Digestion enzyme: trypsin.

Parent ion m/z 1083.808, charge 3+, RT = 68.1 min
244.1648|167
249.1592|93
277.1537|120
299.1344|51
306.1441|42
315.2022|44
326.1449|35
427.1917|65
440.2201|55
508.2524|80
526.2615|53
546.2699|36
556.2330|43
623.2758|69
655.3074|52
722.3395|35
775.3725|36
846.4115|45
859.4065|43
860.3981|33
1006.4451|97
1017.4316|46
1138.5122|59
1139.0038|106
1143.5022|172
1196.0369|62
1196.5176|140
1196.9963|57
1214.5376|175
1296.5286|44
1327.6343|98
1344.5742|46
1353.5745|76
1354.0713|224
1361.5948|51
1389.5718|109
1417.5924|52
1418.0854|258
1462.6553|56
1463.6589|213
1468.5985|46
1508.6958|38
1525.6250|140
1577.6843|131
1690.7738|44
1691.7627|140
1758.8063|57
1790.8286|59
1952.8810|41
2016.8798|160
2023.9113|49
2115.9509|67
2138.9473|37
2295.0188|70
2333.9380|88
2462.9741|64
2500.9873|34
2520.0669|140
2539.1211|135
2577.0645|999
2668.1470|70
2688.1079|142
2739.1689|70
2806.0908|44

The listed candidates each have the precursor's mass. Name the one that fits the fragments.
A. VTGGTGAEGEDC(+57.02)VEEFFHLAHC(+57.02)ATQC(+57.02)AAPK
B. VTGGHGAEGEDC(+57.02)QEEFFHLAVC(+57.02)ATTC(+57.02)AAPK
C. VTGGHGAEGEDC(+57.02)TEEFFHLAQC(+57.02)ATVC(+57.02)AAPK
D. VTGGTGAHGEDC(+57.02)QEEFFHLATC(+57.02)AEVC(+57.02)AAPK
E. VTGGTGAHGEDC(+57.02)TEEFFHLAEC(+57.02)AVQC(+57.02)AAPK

Chosen: A (VTGGTGAEGEDC(+57.02)VEEFFHLAHC(+57.02)ATQC(+57.02)AAPK).

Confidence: firm
Identified fragments: 244.16: y2, 315.20: y3, 526.26: b7-H2O, 546.27: y5, 655.31: b8-H2O, 775.37: y7, 846.41: y8, 1006.45: y9, 1138.51: y19(2+), 1139.00: y19(2+) iso1, 1143.50: y10, 1196.04: y20(2+), 1196.52: y11-H2O, 1214.54: y11, 1327.63: y12, 1344.57: y23-H2O(2+), 1353.57: y23(2+), 1354.07: y23(2+) iso1, 1417.59: y25(2+), 1758.81: y15, 2016.88: y17, 2115.95: y18, 2520.07: y21, 2577.06: y22, 2688.11: y23-H2O
Apparently also in the isolation window: YLYAAEGGEGVDAYVIDTGTNTEHVDFEGR, charge 3, m/z 1083.49; its peaks: 277.15: b2, 440.22: b3, 508.25: y4, 623.28: y5, 859.41: y7, 1462.66: y13, 1577.68: y14, 1952.88: y17, 2138.95: y19